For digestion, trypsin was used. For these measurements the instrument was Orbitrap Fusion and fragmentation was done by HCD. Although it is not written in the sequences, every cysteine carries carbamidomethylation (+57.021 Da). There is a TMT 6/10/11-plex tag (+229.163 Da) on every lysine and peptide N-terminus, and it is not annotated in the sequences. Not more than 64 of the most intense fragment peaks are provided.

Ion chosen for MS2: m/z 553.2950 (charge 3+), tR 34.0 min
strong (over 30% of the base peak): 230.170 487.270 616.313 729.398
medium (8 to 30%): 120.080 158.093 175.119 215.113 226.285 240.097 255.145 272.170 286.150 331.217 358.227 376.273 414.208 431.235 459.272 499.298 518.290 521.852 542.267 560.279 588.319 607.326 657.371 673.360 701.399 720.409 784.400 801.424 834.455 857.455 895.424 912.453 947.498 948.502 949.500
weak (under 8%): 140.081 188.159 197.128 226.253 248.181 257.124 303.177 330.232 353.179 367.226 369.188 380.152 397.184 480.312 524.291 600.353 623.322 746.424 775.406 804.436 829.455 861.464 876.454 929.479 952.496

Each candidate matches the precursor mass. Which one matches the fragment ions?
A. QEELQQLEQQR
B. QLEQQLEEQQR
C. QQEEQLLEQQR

Select A (QEELQQLEQQR).

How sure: 0.99
Marked peaks: 158.093 = y1-NH3, 175.119 = y1, 230.170 = tag ion, 257.124 = int(QQ), 286.150 = y2-NH3, 303.177 = y2, 330.232 = a1, 358.227 = b1, 414.208 = y3-NH3, 431.235 = y3, 459.272 = a2, 487.270 = b2, 542.267 = y4-H2O, 560.279 = y4, 588.319 = a3, 616.313 = b3, 673.360 = y5, 701.399 = a4, 729.398 = b4, 784.400 = y6-NH3, 801.424 = y6, 829.455 = a5, 857.455 = b5, 912.453 = y7-NH3, 929.479 = y7